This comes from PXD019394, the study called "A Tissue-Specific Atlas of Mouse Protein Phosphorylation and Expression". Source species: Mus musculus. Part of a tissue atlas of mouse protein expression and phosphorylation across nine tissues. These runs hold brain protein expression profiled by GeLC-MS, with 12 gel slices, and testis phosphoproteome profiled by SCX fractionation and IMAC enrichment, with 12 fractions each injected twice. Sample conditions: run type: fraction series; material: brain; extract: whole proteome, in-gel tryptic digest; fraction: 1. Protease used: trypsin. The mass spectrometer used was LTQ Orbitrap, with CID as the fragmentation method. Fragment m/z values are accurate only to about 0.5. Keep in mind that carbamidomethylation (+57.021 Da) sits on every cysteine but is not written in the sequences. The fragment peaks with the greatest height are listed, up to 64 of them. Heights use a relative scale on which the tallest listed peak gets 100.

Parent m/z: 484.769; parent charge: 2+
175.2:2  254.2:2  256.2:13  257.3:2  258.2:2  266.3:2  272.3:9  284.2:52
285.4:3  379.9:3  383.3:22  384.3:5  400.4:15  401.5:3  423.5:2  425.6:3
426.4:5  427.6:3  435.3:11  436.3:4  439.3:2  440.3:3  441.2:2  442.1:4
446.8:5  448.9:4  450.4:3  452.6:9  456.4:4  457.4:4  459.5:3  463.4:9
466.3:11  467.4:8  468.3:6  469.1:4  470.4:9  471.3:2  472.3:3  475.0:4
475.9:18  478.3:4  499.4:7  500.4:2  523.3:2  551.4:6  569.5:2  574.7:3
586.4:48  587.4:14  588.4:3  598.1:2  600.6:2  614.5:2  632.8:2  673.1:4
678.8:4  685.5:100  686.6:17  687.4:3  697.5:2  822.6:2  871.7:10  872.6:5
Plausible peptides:
  PWVSVQPR 99%
PTMs: none
Molecular formula: C45H69N13O11
Calculated monoisotopic mass: 967.5240 Da
Bonds covered: 7 of 7
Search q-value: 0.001
Taxon: Mus musculus
Precursor neutral mass: 967.523 Da
Termini: one end was not made by the enzyme
Peak assignments: 175.2: y1 | 272.3: y2 | 400.4: y3 | 499.4: y4 | 586.4: y5 | 685.5: y6 | 871.7: y7 | 284.2: b2 | 383.3: b3 | 470.4: b4 | 697.5: b6 | 266.3: b2-H2O | 551.4: b5-H2O | 256.2: a2 | 475.9: precursor-H2O++ | 384.3: b3 iso1 | 401.5: y3 iso1 | 471.3: b4 iso1 | 500.4: y4 iso1 | 587.4: y5 iso1 | 686.6: y6 iso1 | 872.6: y7 iso1